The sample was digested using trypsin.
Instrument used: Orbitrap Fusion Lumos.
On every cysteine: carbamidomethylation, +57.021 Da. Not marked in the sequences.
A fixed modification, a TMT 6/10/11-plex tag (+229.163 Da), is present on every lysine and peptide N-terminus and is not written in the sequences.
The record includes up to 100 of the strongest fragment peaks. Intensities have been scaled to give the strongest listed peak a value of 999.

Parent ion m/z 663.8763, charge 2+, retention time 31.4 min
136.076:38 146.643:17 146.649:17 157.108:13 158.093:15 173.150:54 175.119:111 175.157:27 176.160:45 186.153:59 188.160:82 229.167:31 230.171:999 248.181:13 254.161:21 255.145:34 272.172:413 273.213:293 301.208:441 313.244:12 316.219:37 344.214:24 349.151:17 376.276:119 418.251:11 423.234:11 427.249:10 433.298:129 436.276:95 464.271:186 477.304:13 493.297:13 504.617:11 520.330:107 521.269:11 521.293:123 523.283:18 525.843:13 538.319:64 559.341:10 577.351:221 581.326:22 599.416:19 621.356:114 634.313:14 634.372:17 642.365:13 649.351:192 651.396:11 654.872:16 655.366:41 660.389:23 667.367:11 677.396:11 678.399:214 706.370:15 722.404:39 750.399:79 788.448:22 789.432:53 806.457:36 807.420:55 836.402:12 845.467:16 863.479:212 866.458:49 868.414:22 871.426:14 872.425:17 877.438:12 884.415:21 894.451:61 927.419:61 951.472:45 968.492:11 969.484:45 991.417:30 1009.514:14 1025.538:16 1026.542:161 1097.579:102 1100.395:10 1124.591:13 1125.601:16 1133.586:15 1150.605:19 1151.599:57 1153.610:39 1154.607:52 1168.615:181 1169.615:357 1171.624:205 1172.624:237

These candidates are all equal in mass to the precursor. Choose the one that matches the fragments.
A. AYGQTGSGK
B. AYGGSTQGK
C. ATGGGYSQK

A, which is AYGQTGSGK. Matched b and y ions: 16 for A, 10 for B and 4 for C.

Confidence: firm
Marked peaks: 376.276 = y1, 433.298 = y2, 520.330 = y3, 577.351 = y4, 678.399 = y5, 806.457 = y6, 863.479 = y7, 1026.542 = y8, 301.208 = b1, 464.271 = b2, 521.293 = b3, 649.351 = b4, 750.399 = b5, 807.420 = b6, 894.451 = b7, 951.472 = b8, 559.341 = y4-18, 660.389 = y5-18, 788.448 = y6-18, 789.432 = y6-17, 845.467 = y7-18, 423.234 = y7-18^2, 1009.514 = y8-17, 273.213 = a1, 436.276 = a2, 493.297 = a3, 621.356 = a4, 722.404 = a5, 866.458 = a7, 654.872 = p-18^2, 655.366 = p-17^2, 349.151 = int YGQ, 136.076 = imm(Y), 230.171 = intact tag